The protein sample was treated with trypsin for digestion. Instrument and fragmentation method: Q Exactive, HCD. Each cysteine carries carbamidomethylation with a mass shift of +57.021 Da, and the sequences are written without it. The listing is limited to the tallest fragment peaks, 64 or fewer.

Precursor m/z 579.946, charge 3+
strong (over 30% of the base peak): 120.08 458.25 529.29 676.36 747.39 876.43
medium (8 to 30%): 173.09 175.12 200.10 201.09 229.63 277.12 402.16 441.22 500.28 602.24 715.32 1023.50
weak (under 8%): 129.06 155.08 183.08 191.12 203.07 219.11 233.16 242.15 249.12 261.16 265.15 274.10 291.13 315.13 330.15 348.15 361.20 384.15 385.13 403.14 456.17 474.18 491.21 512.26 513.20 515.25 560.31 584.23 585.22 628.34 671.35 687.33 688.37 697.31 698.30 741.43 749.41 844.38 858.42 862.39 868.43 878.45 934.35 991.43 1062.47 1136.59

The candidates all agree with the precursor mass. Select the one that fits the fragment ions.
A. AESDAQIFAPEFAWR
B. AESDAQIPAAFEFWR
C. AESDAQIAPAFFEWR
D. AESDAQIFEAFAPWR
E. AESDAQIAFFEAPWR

Choice D (AESDAQIFEAFAPWR). Count the b and y ions that match: 12 for A, 10 for B, 10 for C, 20 for D and 14 for E.

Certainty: near certain, 99%
Annotation: F immonium at 120.08, a_2 at 173.09, y_1 at 175.12, b_2-H2O at 183.08, internal-AF-CO at 191.12, internal-AQ at 200.10, b_2 at 201.09, internal-SD at 203.07, internal-AF at 219.11, y_3++ at 229.63, internal-IF-CO at 233.16, internal-QI at 242.15, internal-FE-CO at 249.12, internal-IF at 261.16, y_4++ at 265.15, internal-SDA at 274.10, internal-FE at 277.12, internal-DAQ at 315.13, internal-FEA-H2O at 330.15, internal-FEA at 348.15, y_2 at 361.20, b_4-H2O at 385.13, internal-SDAQ at 402.16, b_4 at 403.14, y_3-NH3 at 441.22, b_5-H2O at 456.17, y_3 at 458.25, b_5 at 474.18, y_8++ at 512.26, y_4 at 529.29, b_6-H2O at 584.23, b_6-NH3 at 585.22, b_6 at 602.24, y_5 at 676.36, a_7 at 687.33, b_7-H2O at 697.31, b_7-NH3 at 698.30, b_7 at 715.32, y_6 at 747.39, b_8-H2O at 844.38, y_7-H2O at 858.42, b_8 at 862.39, y_7 at 876.43, b_9 at 991.43, y_8 at 1023.50, b_10 at 1062.47, y_9 at 1136.59